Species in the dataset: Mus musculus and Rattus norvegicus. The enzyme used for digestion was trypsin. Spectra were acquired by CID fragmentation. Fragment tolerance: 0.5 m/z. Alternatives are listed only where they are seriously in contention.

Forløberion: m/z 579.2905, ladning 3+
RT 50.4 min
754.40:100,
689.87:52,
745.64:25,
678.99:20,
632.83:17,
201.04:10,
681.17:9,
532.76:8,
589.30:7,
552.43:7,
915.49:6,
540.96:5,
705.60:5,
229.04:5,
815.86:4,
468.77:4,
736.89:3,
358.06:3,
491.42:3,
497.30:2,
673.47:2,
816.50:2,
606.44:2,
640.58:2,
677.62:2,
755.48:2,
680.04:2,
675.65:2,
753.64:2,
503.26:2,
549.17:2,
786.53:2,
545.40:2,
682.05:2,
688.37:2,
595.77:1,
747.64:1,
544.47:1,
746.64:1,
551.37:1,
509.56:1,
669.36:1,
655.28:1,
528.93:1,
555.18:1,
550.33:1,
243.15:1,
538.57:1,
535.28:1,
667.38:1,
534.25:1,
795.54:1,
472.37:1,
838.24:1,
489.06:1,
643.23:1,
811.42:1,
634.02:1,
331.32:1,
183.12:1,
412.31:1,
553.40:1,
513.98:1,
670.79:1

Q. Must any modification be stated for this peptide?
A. The answer is no.

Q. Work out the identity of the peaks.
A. y12^2 754.40, y11^2 689.87, y12-H2O^2 745.64, y10^2 632.83, a2 201.04, y11-H2O^2 or y11-NH3^2 681.17, y8^2 532.76, y9^2 589.30, b2 229.04, y7^2 468.77, b3 358.06, y4-NH3 606.44

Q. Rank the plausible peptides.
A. DLENSLQIEAYERR
Conf.: very strong, 99%

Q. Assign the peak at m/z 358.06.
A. m/z 358.06 is b3: the first 3 residues (DLE), charge 1+.

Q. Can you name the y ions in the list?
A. y7, y8, y9, y10, y11 and y12.

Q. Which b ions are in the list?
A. b2 and b3.